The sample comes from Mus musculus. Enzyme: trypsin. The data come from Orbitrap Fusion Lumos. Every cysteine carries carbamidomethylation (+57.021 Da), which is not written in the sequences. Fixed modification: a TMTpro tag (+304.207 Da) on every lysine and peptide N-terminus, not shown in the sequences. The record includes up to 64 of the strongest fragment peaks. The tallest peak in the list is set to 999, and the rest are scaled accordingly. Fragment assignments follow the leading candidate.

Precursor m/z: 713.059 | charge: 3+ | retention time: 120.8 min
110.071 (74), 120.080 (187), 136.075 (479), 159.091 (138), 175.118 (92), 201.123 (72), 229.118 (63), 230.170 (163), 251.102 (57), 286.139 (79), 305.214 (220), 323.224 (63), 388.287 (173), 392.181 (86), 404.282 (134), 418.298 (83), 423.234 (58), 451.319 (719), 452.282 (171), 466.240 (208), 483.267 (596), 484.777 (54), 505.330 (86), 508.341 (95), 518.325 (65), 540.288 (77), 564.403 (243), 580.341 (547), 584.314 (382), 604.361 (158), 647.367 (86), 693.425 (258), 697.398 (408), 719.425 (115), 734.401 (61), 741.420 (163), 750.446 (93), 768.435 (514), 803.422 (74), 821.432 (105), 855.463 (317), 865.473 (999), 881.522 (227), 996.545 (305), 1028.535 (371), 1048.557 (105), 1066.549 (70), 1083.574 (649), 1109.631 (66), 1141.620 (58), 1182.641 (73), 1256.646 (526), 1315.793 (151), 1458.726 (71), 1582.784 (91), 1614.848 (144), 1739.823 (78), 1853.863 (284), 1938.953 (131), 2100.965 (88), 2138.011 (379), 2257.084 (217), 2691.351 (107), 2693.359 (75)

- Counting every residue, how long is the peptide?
  Length: 16 residues.

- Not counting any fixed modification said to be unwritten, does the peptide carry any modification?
  Modifications to report: none.

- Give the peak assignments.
  175.118	y1 +R
483.267	y4 +PPN
584.314	y5 +T
697.398	y6 +I
768.435	y7 +A
881.522	y8 +I
996.545	y9 +D
1109.631	y10 +L
452.282	b1 +F
580.341	b2 +Q
693.425	b3 +I
750.446	b4 +G
865.473	b5 +D
1028.535	b6 +Y
1141.620	b7 +L
1256.646	b8 +D
466.240	y4-NH3
201.123	int. LD-CO
229.118	int. LD
286.139	int. IGD
392.181	int. DYL
120.080	immonium F
136.075	immonium Y
305.214	cleaved tag

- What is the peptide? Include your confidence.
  {"FQIGDYLDIAITPPNR": "near certain, 99%"}

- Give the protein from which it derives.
  Histone deacetylase complex subunit SAP18 (Sap18, O55128), residues 127 to 142; it is shared, with other genes numbering 1.

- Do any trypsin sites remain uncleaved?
  No missed cleavages.

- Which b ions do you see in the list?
  b1, b2, b3, b4, b5, b6, b7 and b8.